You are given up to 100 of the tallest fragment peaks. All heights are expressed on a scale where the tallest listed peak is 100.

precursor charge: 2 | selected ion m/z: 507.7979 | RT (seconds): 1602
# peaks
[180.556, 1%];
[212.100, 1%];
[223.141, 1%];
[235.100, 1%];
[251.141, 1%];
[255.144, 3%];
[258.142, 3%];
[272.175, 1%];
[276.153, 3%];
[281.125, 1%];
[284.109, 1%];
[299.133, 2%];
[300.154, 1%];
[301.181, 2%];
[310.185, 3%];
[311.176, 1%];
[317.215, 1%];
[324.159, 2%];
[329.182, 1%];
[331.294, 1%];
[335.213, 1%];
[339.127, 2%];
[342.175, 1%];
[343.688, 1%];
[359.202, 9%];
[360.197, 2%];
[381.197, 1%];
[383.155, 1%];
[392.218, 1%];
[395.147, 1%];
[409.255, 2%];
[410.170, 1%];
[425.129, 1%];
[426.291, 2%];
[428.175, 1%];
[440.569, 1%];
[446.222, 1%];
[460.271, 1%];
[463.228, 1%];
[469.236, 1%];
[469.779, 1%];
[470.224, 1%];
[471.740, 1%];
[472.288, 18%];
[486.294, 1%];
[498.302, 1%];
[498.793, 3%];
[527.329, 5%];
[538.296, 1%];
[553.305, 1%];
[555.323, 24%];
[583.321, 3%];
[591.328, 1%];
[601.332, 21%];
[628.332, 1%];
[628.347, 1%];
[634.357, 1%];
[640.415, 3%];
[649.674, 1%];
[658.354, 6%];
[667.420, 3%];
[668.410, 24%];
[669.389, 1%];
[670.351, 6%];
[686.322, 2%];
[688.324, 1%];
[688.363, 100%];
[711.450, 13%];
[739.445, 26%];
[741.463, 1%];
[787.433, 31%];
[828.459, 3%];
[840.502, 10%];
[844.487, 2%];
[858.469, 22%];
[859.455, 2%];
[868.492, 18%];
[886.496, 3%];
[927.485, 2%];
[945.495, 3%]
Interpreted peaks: 276.153 y2, 460.271 y4, 844.487 y7, 555.323 b4, 668.410 b5, 739.445 b6, 868.492 b7, 258.142 y2-H2O, 329.182 y3-H2O, 310.185 b2-NH3, 409.255 b3-NH3, 538.296 b4-NH3, 527.329 a4, 640.415 a5, 711.450 a6, 498.793 precursor-H2O^2, 498.302 int RVEL
Top candidate: (cam)-LRVELAEK
Reliability: 85%
Other contenders: other, 15%
Modified residues: carbamidomethylation on the N-terminus | Molecular formula: C44H79N13O14 | Calculated monoisotopic mass: 1013.5869 Da | Precursor mass error: -5.6 ppm | Share of listed intensity explained: 30% | Bond coverage: 5 of 7 | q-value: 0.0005 | Protein: Myosin-10 (MYH10, P35580) | Residues: 1274-1281 | Order taken from the database: R2-E4

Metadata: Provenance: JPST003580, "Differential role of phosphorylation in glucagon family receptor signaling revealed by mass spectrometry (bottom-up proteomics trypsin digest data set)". The sample was prepared from Homo sapiens. Conditions of this sample: strain: FreeStyle 293-F; material: cells; treatment: vehicle (DMSO); time: 10 min. The digest was prepared with trypsin.